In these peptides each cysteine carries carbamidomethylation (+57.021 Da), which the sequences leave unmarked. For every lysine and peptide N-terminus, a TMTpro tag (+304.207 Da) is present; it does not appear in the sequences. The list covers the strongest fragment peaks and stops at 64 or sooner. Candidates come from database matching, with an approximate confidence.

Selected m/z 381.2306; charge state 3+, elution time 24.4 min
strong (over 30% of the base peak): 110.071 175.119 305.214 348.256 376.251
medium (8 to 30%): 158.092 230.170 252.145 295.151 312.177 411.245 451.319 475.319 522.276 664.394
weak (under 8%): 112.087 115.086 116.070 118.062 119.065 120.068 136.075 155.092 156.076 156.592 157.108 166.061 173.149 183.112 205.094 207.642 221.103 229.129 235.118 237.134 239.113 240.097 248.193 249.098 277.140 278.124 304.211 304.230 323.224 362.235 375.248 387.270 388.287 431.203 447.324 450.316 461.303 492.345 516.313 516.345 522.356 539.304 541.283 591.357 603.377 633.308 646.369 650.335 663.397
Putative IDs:
1. AVQQVHR 99%
Modified residues: only the fixed ones
Chemical formula: C43[13C]7H85N15[15N]2O13
Monoisotopic mass: 1140.6688 Da
Error: +1.0 ppm
Organism: Mus musculus
Precursor neutral mass: 1140.670 Da
Residues whose order the peaks leave open: none
Annotated peaks: 110.07 = imm. H, 112.09 = imm. R-17, 156.59 = y2^2, 157.11 = y1-18, 158.09 = y1-17, 175.12 = y1, 237.13 = VH internal, 295.15 = y2-17, 305.21 = cleaved tag, 312.18 = y2, 348.26 = a1, 376.25 = b1, 411.25 = y3, 447.32 = a2, 475.32 = b2, 522.28 = y4-17, 539.30 = y4, 603.38 = b3, 650.34 = y5-17

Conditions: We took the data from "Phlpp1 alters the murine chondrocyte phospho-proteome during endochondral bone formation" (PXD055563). The biological source of the sample is Mus musculus. The sample: material: chondrocytes; extract: total protein (unenriched); fraction: 11. Digestion: trypsin. Instrument | Orbitrap Fusion Lumos.